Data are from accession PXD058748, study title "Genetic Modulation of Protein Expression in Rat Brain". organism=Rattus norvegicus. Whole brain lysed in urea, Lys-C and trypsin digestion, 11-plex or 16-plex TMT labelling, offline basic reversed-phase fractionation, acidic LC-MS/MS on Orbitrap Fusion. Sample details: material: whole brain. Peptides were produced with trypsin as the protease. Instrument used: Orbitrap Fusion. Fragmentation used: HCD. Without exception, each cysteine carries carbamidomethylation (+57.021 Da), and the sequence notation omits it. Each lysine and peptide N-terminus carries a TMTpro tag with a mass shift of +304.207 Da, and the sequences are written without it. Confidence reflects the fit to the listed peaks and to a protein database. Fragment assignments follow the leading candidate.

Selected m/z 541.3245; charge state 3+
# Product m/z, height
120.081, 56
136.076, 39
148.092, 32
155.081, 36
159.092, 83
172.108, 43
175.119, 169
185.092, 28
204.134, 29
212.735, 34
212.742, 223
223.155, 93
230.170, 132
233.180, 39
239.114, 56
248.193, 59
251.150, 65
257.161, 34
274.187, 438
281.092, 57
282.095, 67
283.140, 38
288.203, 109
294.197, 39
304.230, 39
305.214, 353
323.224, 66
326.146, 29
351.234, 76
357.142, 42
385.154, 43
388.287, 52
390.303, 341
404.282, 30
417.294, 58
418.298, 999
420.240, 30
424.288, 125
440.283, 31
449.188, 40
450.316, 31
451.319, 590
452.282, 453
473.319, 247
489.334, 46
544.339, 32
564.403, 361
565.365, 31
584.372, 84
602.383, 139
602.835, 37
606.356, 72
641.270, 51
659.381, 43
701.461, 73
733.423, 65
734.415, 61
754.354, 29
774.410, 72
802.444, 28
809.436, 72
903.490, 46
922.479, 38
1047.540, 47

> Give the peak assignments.
int. PS (185.092); int. HI-CO (223.155); int. TH (239.114); int. HI (251.150); intact tag (305.214); int. STH (326.146); y3 2+ (351.234); a1 (390.303); b1 (418.298); y1 (451.319); y2 (564.403); b3-H2O (584.372); b3 (602.383); y8 2+ (602.835); int. PSMSTH (641.270); y3 (701.461); b4 (733.423); b5-H2O (802.444); b6-H2O (903.490)

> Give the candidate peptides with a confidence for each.
IPSMSTHIK
How sure: very high, 99%

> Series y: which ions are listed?
y1, y2, y3 and y8.

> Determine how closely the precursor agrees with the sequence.
Error -0.1 ppm vs. calculated m/z 541.3246.

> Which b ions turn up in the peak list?
b1, b3 and b4.

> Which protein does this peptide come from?
Neurofilament heavy polypeptide (Nefh, P16884), residues 425 to 433.